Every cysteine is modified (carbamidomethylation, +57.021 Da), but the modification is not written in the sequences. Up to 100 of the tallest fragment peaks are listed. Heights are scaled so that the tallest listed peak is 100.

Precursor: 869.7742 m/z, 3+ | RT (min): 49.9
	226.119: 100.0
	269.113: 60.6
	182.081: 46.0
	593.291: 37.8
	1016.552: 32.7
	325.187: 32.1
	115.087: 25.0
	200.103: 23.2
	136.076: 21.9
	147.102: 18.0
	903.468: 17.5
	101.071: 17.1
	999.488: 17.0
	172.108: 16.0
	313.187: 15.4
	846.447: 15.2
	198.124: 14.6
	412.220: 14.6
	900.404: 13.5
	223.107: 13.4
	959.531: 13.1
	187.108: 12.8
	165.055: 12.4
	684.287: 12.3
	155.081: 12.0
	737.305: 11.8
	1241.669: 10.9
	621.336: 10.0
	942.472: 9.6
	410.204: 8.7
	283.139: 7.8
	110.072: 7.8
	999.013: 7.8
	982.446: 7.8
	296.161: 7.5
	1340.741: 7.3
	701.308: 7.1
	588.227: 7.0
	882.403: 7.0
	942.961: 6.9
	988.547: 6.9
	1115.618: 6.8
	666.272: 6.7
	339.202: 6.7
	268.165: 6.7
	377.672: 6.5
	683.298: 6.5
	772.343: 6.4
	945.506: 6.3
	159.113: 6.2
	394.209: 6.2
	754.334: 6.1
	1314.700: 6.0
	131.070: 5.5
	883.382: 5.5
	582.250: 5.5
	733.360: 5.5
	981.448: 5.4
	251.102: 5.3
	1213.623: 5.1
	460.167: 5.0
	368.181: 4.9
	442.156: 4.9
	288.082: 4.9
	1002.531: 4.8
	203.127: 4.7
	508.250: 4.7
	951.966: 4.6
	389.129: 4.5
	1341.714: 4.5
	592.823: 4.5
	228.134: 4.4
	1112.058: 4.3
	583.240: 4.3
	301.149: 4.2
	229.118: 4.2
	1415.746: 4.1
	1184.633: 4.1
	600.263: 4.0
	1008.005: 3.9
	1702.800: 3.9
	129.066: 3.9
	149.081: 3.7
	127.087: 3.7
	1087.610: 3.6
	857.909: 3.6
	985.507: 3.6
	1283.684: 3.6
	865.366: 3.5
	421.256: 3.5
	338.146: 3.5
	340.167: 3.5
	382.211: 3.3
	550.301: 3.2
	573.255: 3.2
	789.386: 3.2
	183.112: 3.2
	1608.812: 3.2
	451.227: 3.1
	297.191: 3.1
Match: QAIDGDTAQVGPQIAEHLGLPQVSY (confidence 99%)
Formula: C114H179N31O39
Theoretical neutral mass: 2606.2976 Da
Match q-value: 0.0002
Cleavage: one end was not made by the enzyme
Stretches of unproven order: Q1-A2, D4-D6, V10-I14, A15-L20, P21-Q22
Peak assignments:
- a1, 101.07
- imm H, 110.07
- GP-CO internal, 127.09
- imm Y, 136.08
- GP internal, 155.08
- VS-CO internal, 159.11
- a2, 172.11
- y1, 182.08
- VS internal, 187.11
- PQ-CO internal, 198.12
- b2, 200.10
- PQ internal, 226.12
- QV internal, 228.13
- ID internal, 229.12
- y2-H2O, 251.10
- GLP internal, 268.17
- y2, 269.11
- GPQ internal, 283.14
- DGD internal, 288.08
- b3-NH3, 296.16
- TAQ internal, 301.15
- b3, 313.19
- PQV internal, 325.19
- AEH internal, 338.15
- PQI internal, 339.20
- y3, 368.18
- QVGP internal, 382.21
- DGDT internal, 389.13
- b4-H2O, 410.20
- PQVS internal, 412.22
- HLGL internal, 421.26
- IAEH internal, 451.23
- b6-H2O, 582.25
- b6-NH3, 583.24
- y5, 593.29
- b6, 600.26
- b7-H2O, 683.30
- b7-NH3, 684.29
- b7, 701.31
- b8-H2O, 754.33
- b8, 772.34
- b17-NH3²⁺, 857.91
- b9-H2O, 882.40
- b9-NH3, 883.38
- b9, 900.40
- b19-H2O²⁺, 942.47
- b19-NH3²⁺, 942.96
- b10-NH3, 982.45
- b20-H2O²⁺, 999.01
- b20²⁺, 1008.01
- b22-NH3²⁺, 1112.06
- y11, 1213.62

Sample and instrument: Digestion: trypsin. Measured on Q Exactive HF (HCD).